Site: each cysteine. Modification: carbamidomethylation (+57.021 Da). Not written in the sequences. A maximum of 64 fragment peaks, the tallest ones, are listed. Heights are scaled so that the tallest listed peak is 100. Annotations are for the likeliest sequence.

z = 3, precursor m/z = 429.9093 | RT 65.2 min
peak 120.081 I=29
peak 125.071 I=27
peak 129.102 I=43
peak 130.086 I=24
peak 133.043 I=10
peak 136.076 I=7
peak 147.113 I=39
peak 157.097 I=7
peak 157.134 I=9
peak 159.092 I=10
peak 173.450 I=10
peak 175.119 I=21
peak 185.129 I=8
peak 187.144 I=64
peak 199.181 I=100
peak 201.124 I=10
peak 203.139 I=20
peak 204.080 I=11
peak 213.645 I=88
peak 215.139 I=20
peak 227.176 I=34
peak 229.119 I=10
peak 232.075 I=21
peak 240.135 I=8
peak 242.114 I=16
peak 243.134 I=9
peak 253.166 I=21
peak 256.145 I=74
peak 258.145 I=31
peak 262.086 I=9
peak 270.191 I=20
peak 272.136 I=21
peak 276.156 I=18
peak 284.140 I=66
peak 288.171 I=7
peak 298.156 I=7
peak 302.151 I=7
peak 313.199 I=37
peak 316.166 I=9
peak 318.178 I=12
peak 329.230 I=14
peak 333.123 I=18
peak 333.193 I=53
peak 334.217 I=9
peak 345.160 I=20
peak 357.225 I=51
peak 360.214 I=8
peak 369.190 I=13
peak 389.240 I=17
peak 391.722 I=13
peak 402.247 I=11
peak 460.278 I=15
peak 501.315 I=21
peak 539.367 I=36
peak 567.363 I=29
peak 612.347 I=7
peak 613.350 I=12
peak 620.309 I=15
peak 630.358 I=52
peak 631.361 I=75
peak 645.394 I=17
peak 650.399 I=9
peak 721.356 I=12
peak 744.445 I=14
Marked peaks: 147.11: y1 +K, 276.16: y2 +E, 389.24: y3 +L, 460.28: y4 +A, 620.31: y5 +C, 721.36: y6 +T, 270.19: b2 +IR, 357.23: b3 +S, 567.36: b5 +PL, 129.10: y1-H2O, 130.09: y1-NH3, 258.15: y2-H2O, 253.17: b2-NH3, 650.40: b6-H2O, 329.23: a3, 539.37: a5, 333.12: internal TCA, 345.16: internal CAL, 133.04: imm. C(cam)
Ranked matches:
- IRSPLTCALEK, 99%
Modifications: only the fixed ones | Chemical formula: C55H98N16O17S | Error: +3.4 ppm | Bond coverage: 8 of 10 | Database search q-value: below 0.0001 | Stretches of unproven order: I1-R2, P4-L5

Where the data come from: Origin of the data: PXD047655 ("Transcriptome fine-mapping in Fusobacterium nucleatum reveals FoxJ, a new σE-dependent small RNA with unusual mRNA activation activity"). The sample derives from Fusobacterium nucleatum subsp. nucleatum ATCC 23726. Peptides were produced with trypsin as the protease. MS instrument: Orbitrap Fusion | fragmentation: HCD.